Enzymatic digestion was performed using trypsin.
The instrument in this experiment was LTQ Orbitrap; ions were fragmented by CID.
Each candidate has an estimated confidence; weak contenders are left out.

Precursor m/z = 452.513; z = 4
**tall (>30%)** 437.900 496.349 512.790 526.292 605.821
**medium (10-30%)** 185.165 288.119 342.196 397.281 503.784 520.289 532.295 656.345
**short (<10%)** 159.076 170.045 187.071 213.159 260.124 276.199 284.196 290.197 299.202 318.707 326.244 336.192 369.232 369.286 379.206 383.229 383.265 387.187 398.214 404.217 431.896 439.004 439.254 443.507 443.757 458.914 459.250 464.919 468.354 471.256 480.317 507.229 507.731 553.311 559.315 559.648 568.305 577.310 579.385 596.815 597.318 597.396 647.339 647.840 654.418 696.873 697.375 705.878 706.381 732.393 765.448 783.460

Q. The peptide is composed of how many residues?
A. A total of 16 residues.

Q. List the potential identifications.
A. LVLAVTGEPFLVHFHK
Conf.: 99%
Next best: n/a

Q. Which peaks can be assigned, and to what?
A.
512.790 y8++
496.349 b5
605.821 y10++
437.900 y11+++
342.196 y8+++
185.165 a2
288.119 int. TGE
656.345 y11++
397.281 b4
532.295 y14+++
213.159 b2
404.217 y10+++
577.310 y9++
597.396 b6
159.076 int. TG
468.354 a5
383.265 int. VLAV
706.381 y12++ isotope
369.286 a4
597.318 y10-H2O++ isotope
579.385 b6-H2O
596.815 y10-H2O++
187.071 int. GE
705.878 y12++
783.460 b8
732.393 y13-H2O++
387.187 int. VTGE
654.418 b7
765.448 b8-H2O
697.375 y12-H2O++ isotope
647.840 y11-H2O++ isotope
696.873 y12-H2O++
647.339 y11-H2O++
326.244 b3
284.196 int. VLA

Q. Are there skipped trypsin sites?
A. No missed cleavages.

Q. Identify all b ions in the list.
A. b2, b3, b4, b5, b6, b7 and b8.